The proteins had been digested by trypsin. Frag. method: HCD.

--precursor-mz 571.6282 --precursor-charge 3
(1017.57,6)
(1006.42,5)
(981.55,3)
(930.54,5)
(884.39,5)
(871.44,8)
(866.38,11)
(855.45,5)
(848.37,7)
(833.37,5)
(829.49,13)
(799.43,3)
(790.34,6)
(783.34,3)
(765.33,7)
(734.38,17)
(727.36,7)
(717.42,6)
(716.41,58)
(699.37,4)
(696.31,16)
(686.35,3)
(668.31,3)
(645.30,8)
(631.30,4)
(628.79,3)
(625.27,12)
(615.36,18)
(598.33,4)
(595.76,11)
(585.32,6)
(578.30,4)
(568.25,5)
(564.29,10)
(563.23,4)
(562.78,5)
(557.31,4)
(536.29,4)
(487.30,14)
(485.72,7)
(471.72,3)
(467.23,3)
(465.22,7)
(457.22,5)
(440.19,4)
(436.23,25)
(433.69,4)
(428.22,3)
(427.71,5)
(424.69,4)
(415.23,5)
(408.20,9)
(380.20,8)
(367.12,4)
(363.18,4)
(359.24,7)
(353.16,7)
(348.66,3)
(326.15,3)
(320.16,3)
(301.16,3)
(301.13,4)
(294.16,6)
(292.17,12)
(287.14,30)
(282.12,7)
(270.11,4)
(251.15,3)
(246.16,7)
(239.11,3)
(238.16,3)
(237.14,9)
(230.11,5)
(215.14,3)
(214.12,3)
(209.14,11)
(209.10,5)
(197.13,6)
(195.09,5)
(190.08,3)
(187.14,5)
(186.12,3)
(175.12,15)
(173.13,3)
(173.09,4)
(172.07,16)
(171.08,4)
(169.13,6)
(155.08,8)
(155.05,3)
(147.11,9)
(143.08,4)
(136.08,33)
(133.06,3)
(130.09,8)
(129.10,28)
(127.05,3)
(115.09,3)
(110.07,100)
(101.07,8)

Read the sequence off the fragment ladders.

The precursor sits at m/z 571.6282 with charge 3+, so the neutral mass is 1711.863 Da.

With water plus a proton (19.018) as the starting point, the y ladder from the C-terminus reads:
y1 175.12: +156.10 = R
y2 246.16: +71.04 = A
y3 359.24: +113.08 = L/I
y4 487.30: +128.06 = Q
y5 615.36: +128.06 = Q
y6 716.41: +101.05 = T
y7 829.49: +113.08 = L/I
y8 930.54: +101.05 = T
y9 1017.57: +87.03 = S
From the end of the y ladder to the whole peptide (MH+): 695.30 = an open gap

The b ions, taken from the N-terminus, build up from a proton (1.007):
b(n) 282.12: +281.11 = an open gap
b(n) 353.16: +71.04 = A
b(n) 440.19: +87.03 = S
b(n) 568.25: +128.06 = Q
b(n) 625.27: +57.02 = G
b(n) 696.31: +71.04 = A
b(n) 783.34: +87.03 = S
b(n) 884.39: +101.05 = T

Result: (281.11 Da)ASQGASTLTQQLAR, incomplete where a mass is shown. Leu and Ile weigh the same, so both are written L.

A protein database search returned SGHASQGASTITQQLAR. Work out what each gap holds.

Gap 281.11 -> SGH (281.112)
Total: 1711.860 Da calculated, 1711.863 Da from the precursor.

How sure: confident, 99%
Fragment assignments: 101.07 -> imm Q, 110.07 -> imm H, 127.05 -> b2-18, 175.12 -> y1, 187.14 -> int(TI-28), 195.09 -> int(GH), 197.13 -> int(TI-18), 209.10 -> int(HA), 215.14 -> int(TI), 230.11 -> int(TQ), 246.16 -> y2, 282.12 -> b3, 287.14 -> int(ASQ), 348.66 -> b8^2, 353.16 -> b4, 359.24 -> y3, 433.69 -> b10-18^2, 440.19 -> b5, 487.30 -> y4, 536.29 -> y10-17^2, 568.25 -> b6, 598.33 -> y5-17, 615.36 -> y5, 625.27 -> b7, 668.31 -> a8, 696.31 -> b8, 699.37 -> y6-17, 716.41 -> y6, 765.33 -> b9-18, 783.34 -> b9, 829.49 -> y7, 866.38 -> b10-18, 884.39 -> b10, 930.54 -> y8, 1017.57 -> y9